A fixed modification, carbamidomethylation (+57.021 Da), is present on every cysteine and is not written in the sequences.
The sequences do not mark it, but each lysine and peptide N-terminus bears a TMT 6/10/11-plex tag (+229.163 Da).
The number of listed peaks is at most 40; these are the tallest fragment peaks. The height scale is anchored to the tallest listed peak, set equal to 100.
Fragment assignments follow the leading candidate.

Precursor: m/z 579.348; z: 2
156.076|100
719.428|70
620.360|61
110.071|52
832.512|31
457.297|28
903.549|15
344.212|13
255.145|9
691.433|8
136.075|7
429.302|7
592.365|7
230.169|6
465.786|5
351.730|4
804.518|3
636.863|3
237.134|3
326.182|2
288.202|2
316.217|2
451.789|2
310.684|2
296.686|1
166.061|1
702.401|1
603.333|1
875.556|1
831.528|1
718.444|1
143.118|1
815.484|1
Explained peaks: 156.076 (y1) | 255.145 (y2) | 326.182 (y3) | 344.212 (b1) | 457.297 (b2) | 620.360 (b3) | 719.428 (b4) | 832.512 (b5) | 903.549 (b6) | 237.134 (y2-H2O) | 603.333 (b3-NH3) | 702.401 (b4-NH3) | 815.484 (b5-NH3) | 316.217 (a1) | 429.302 (a2) | 592.365 (a3) | 691.433 (a4) | 804.518 (a5) | 875.556 (a6) | 110.071 (immonium H) | 136.075 (immonium Y) | 230.169 (whole tag)
Ranked matches:
* NLYVIAVH (99%)
Formula: C52[13C]4H89N12[15N]O13; Theoretical neutral mass: 1156.6807 Da; Matched intensity: 95%

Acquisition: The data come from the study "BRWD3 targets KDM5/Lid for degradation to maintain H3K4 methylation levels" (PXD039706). Organism of origin: Drosophila melanogaster. Conditions of this sample: material: embryos; time: 18-24 h after egg laying; extract: anti-HA immunoprecipitation; mixed conditions: BRWD3-HA IP and Oregon-R control IP, 3 replicates each. The proteins had been digested by trypsin. Note that the data were acquired on Orbitrap Fusion with HCD fragmentation.